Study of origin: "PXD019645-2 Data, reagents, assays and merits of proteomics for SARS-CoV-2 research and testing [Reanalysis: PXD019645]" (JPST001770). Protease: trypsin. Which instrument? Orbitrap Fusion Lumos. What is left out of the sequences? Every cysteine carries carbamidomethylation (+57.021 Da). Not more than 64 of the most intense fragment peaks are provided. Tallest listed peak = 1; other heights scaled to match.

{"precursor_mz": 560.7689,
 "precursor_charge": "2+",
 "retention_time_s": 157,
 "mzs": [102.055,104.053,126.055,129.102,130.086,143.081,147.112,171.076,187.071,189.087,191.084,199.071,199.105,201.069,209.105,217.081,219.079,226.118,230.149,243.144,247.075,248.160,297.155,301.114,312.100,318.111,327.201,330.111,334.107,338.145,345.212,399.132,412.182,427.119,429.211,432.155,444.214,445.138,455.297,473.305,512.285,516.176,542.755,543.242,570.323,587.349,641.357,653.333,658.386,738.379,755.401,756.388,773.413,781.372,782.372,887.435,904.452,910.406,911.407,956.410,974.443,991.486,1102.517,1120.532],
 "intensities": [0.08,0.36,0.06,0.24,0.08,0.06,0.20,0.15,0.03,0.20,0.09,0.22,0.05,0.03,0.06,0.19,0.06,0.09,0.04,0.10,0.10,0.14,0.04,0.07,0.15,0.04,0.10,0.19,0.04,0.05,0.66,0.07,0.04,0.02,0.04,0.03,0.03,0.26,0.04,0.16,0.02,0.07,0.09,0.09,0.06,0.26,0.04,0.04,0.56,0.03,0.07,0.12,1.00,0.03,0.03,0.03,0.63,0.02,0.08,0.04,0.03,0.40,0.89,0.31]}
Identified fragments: y(1) (147.11); y(2) (248.16); y(3) (345.21); y(4) (473.31); y(5) (587.35); y(6) (658.39); y(7) (773.41); y(8) (904.45); y(9) (991.49); b(2) (217.08); y(1)-H2O (129.10); y(1)-NH3 (130.09); y(2)-H2O (230.15); y(3)-H2O (327.20); y(4)-H2O (455.30); y(5)-NH3 (570.32); y(6)-NH3 (641.36); y(7)-H2O (755.40); y(7)-NH3 (756.39); y(8)-NH3 (887.44); y(8)-NH3++ (444.21); b(2)-H2O (199.07); b(3)-H2O (330.11); b(4)-H2O (445.14); b(5)-H2O (516.18); b(9)-H2O (956.41); a(1) (102.06); a(2) (189.09); parent (1120.53); internal DA (187.07); internal SM-CO (191.08); internal SM-H2O (201.07); internal SM (219.08); internal NK (243.14); internal MD (247.08); internal DAN (301.11); internal MDA (318.11); internal SMD (334.11); internal DANK (429.21); internal MDAN (432.16); imm. M (104.05)
Candidates, best first:
1. ESMDANKPTK	0.99
Modifications: none | Chemical formula: C45H77N13O18S | Explained intensity: 77% | Backbone bonds with an ion: 9 of 9 | Measured neutral mass: 1119.523 Da | Residues whose order the peaks leave open: none